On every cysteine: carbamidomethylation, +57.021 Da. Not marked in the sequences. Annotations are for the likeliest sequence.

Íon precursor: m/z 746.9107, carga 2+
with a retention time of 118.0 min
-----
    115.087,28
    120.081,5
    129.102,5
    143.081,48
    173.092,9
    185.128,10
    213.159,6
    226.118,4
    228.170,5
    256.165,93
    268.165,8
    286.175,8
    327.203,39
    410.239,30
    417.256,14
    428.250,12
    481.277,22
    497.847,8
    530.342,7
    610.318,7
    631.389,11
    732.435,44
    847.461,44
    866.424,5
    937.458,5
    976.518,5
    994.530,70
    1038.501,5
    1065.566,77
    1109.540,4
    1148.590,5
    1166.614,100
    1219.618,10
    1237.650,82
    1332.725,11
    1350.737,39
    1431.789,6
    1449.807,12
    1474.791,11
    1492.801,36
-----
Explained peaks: {"994.53": "y8", "1237.65": "y11", "185.13": "b2", "256.17": "b3", "1219.62": "b12", "610.32": "b12++", "481.28": "b6-H2O", "228.17": "a3", "1492.80": "precursor"}
Candidate sequences:
1) IAAVGSRPIHCGVR | 75%
Measured neutral mass: 1491.807 Da

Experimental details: The sample comes from Rattus norvegicus. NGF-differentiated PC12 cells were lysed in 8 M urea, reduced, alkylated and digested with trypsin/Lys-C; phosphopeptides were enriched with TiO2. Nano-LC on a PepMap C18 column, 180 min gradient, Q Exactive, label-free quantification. Proteins were cut into peptides with trypsin. The mass spectrometer used for acquisition was Q Exactive.